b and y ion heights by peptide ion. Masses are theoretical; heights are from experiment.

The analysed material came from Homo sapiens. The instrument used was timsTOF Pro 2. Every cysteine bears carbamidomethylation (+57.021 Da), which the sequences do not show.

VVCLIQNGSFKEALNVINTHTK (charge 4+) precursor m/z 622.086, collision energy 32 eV
	359.175 387 (b3)
	385.219 548 (y3)
	472.259 620 (b4)
	486.267 540 (y4)
	585.343 306 (b5)
	600.310 999 (y5)
	688.356 741 (b12++)
	713.394 266 (y6)
	713.401 572 (b6)
	780.416 524 (b14++)
	812.462 693 (y7)
	829.947 435 (y15++)
	837.438 491 (b15++)
	926.505 169 (y8)
	950.997 588 (y17++)
	1007.539 185 (y18++)
	1039.589 677 (y9)
	1110.627 491 (y10)
	1239.669 346 (y11)

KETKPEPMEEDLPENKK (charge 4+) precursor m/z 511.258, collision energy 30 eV
	275.208 158 (y2)
	308.177 374 (y5++)
	357.195 256 (b6++)
	359.193 179 (b3)
	364.719 380 (y6++)
	389.251 409 (y3)
	405.721 29 (b7++)
	471.242 477 (b8++)
	487.287 366 (b4)
	518.293 327 (y4)
	535.763 440 (b9++)
	584.340 155 (b5)
	600.284 216 (b10++)
	615.346 999 (y5)
	657.798 546 (b11++)
	665.321 227 (y11++)
	713.383 198 (b6)
	728.430 134 (y6)
	729.843 82 (y12++)
	778.369 174 (y13++)
	941.476 58 (b8)
	972.500 82 (y8)
	1070.519 134 (b9)
	1101.542 50 (y9)
	1199.561 250 (b10)
	1314.588 29 (b11)

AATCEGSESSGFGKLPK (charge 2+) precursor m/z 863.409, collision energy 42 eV
	244.129 443 (b3)
	244.166 999 (y2)
	404.160 653 (b4)
	533.202 620 (b5)
	542.366 387 (y5)
	590.224 411 (b6)
	689.434 733 (y6)
	746.456 604 (y7)
	833.488 387 (y8)
	893.331 354 (b9)
	920.520 451 (y9)
	1037.384 258 (b11)
	1049.563 177 (y10)
	1136.595 419 (y11)
	1193.616 524 (y12)
	1322.659 435 (y13)
	1482.653 153 (b15)
	1482.689 516 (y14)

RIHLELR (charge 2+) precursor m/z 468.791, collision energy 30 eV
	270.192 698 (b2)
	407.251 924 (b3)
	417.246 999 (y3)
	520.335 698 (b4)
	530.330 601 (y4)
	649.378 881 (b5)
	667.389 634 (y5)
	762.462 956 (b6)
	780.473 827 (y6)

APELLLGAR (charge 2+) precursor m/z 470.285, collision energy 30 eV
	298.140 443 (b3)
	303.178 774 (y3)
	411.224 596 (b4)
	416.262 306 (y4)
	529.346 500 (y5)
	642.430 483 (y6)
	694.413 999 (b7)
	771.472 693 (y7)
	868.525 620 (y8)

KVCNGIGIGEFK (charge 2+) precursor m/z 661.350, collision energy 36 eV
	294.181 775 (y2)
	480.245 570 (y4)
	650.351 681 (y6)
	672.350 794 (b6)
	820.456 514 (y8)
	842.455 467 (b8)
	899.477 196 (b9)
	934.499 458 (y9)
	1028.519 84 (b10)
	1094.530 999 (y10)
	1175.588 215 (b11)
	1193.598 187 (y11)

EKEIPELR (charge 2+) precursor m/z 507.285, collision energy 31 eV
	258.145 166 (b2)
	288.203 338 (y2)
	387.187 567 (b3)
	417.246 419 (y3)
	500.271 396 (b4)
	514.298 999 (y4)
	597.324 40 (b5)
	627.382 765 (y5)
	726.367 270 (b6)
	756.425 468 (y6)
	839.451 90 (b7)

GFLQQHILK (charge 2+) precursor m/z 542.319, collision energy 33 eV
	260.197 547 (y2)
	318.181 700 (b3)
	373.281 846 (y3)
	510.340 999 (y4)
	574.298 503 (b5)
	638.398 532 (y5)
	711.357 635 (b6)
	766.457 627 (y6)
	824.441 467 (b7)
	879.541 817 (y7)
	937.525 547 (b8)

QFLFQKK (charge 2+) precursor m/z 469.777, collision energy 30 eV
	275.208 999 (y2)
	276.134 328 (b2)
	389.218 452 (b3)
	403.266 527 (y3)
	550.335 442 (y4)
	663.419 676 (y5)
	792.440 318 (b6)
	810.487 348 (y6)

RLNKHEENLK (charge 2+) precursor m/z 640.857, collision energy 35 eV
	632.325 999 (y5)
	769.384 495 (y6)
	778.432 784 (b6)
	907.474 627 (b7)
	1021.517 446 (b8)

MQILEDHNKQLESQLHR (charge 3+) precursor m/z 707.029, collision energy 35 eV
	260.106 330 (b2)
	373.190 252 (b3)
	441.743 481 (y7++)
	486.274 358 (b4)
	553.320 252 (y4)
	569.820 458 (y9++)
	615.317 275 (b5)
	619.303 390 (b10++)
	626.841 280 (y10++)
	640.353 257 (y5)
	695.371 312 (y11++)
	730.344 293 (b6)
	752.884 197 (y12++)
	769.395 426 (y6)
	817.406 454 (y13++)
	847.912 330 (b14++)
	867.403 325 (b7)
	873.948 495 (y14++)
	882.479 440 (y7)
	930.490 999 (y15++)
	981.446 192 (b8)
	994.519 238 (y16++)
	1010.538 339 (y8)
	1109.541 179 (b9)
	1252.676 188 (y10)

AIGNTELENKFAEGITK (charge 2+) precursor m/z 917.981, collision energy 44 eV
	242.150 968 (b3)
	356.193 645 (b4)
	361.245 541 (y3)
	418.266 395 (y4)
	547.309 999 (y5)
	618.346 624 (y6)
	765.414 531 (y7)
	893.509 219 (y8)
	942.453 437 (b9)
	1007.552 104 (y9)
	1070.548 614 (b10)
	1136.595 406 (y10)
	1249.679 583 (y11)
	1288.653 427 (b12)
	1378.721 905 (y12)
	1474.717 94 (b14)
	1587.801 416 (b15)

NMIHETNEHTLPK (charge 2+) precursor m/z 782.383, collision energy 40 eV
	244.166 736 (y2)
	246.091 798 (b2)
	357.250 535 (y3)
	359.175 403 (b3)
	458.297 482 (y4)
	496.234 833 (b4)
	595.356 491 (y5)
	625.276 447 (b5)
	724.399 359 (y6)
	726.324 456 (b6)
	838.442 999 (y7)
	939.489 491 (y8)
	969.409 587 (b8)
	1068.532 596 (y9)
	1106.468 88 (b9)
	1205.591 491 (y10)
	1207.516 289 (b10)
	1318.675 377 (y11)
	1320.600 289 (b11)
	1417.653 79 (b12)

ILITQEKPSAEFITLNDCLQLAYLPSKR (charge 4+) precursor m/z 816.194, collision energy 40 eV
	390.246 723 (y3)
	487.299 300 (y4)
	674.874 552 (y11++)
	763.446 682 (y6)
	789.409 796 (y13++)
	826.503 179 (b7)
	834.483 763 (y7)
	845.951 284 (y14++)
	896.475 641 (y15++)
	953.017 853 (y16++)
	1075.626 487 (y9)
	1158.101 999 (b20++)
	1210.668 146 (b11)
	1282.681 495 (y22++)
	1347.202 447 (y23++)
	1357.736 162 (b12)